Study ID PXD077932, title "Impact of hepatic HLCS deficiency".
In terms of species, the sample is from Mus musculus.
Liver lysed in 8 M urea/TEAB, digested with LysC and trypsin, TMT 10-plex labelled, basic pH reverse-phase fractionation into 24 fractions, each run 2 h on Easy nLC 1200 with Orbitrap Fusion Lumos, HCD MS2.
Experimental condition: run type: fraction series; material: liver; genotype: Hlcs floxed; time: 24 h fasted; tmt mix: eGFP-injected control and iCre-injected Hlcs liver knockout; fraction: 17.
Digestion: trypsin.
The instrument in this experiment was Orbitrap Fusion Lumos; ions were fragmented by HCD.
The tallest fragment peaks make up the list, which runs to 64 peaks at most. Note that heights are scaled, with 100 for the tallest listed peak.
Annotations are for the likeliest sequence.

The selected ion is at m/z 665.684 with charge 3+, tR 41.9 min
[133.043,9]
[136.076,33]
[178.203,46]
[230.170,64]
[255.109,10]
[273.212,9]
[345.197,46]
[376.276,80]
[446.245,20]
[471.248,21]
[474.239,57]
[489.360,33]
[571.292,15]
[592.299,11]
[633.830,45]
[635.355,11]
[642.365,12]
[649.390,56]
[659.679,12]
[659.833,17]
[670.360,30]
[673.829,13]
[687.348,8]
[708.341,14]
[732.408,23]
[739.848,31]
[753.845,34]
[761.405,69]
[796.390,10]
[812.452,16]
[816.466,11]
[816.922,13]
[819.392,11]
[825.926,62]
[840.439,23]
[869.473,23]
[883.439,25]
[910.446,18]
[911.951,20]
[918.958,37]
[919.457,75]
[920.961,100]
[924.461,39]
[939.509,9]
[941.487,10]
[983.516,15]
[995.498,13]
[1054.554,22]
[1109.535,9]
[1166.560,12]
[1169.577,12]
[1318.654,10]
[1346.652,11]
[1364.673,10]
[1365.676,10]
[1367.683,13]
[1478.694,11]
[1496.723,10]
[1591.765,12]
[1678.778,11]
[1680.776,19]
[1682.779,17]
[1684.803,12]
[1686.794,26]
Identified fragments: 376.276 = y1; 761.405 = y11++; 230.170 = tag ion; 825.926 = y12++; 474.239 = b2; 649.390 = y3; 345.197 = b1; 924.461 = b6-NH3; 753.845 = b11++; 489.360 = y2; 136.076 = imm Y; 670.360 = b4; 869.473 = y5; 1054.554 = y7; 471.248 = b6++; 446.245 = a2; 812.452 = y4; 571.292 = b3; 983.516 = y6; 673.829 = b10++; 995.498 = b7-NH3; 816.922 = y12-H2O++; 642.365 = a4; 1166.560 = b9-NH3; 659.679 = parent-H2O+++; 1169.577 = y8; 592.299 = b9++; 1346.652 = b10; 1318.654 = a10; 941.487 = b6; 133.043 = imm C(cam); 1109.535 = b8-NH3
Best candidate: (tmt)-DEPVRDANGYC(cam)IK(tmt)
Reliability: 99%
Calculated mass: 1994.0297 Da; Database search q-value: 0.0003; From protein: Long-chain fatty acid transport protein 2 (Slc27a2, O35488); Protein positions: 404-416; Neutral mass: 1994.030 Da